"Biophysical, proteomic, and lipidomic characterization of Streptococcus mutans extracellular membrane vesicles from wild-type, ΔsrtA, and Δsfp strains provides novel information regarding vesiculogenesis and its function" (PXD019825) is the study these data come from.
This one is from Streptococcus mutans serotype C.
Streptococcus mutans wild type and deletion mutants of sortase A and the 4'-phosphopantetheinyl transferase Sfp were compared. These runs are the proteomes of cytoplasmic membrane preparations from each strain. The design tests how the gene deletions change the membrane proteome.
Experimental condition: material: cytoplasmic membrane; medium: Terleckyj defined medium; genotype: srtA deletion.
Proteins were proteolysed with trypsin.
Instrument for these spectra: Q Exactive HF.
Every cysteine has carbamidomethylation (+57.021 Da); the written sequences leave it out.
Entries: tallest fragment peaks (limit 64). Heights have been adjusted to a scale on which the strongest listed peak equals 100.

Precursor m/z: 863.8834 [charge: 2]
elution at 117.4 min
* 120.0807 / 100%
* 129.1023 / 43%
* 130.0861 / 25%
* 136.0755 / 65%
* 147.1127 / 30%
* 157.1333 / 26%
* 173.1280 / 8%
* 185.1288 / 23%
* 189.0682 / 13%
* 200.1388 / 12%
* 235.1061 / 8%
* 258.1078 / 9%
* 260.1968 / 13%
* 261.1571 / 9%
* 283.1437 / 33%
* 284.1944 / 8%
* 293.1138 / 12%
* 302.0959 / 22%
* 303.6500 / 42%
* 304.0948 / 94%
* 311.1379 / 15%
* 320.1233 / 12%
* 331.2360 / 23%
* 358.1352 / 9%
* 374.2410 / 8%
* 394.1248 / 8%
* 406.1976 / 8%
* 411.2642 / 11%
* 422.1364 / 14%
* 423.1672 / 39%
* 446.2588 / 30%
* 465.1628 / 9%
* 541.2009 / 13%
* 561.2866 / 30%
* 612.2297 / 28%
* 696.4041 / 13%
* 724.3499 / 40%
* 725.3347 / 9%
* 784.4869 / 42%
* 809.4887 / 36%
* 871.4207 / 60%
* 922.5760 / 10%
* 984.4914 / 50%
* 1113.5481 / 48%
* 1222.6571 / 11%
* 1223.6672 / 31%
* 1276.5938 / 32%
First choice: MGDFYELFYDDAIK (0.99)
Mods: none
Chemical formula: C81H111N15O25S
Share of listed intensity explained: 71%
Taxon: Streptococcus mutans
Measured neutral mass: 1725.752 Da
Peak assignments: 120.0807: imm(F), 129.1023: y1-H2O+, 130.0861: y1-NH3+, 136.0755: imm(Y), 147.1127: y1+, 157.1333: int. AI-CO, 185.1288: int. AI, 189.0682: b2+, 260.1968: y2+, 261.1571: int. LF, 283.1437: int. FY-CO, 293.1138: int. YE, 302.0959: int. DDA, 304.0948: b3+, 311.1379: int. FY, 320.1233: int. GDF, 331.2360: y3+, 394.1248: int. YDD, 406.1976: int. YEL, 446.2588: y4+, 465.1628: int. YDDA, 561.2866: y5+, 724.3499: y6+, 871.4207: y7+, 984.4914: y8+, 1113.5481: y9+, 1276.5938: y10+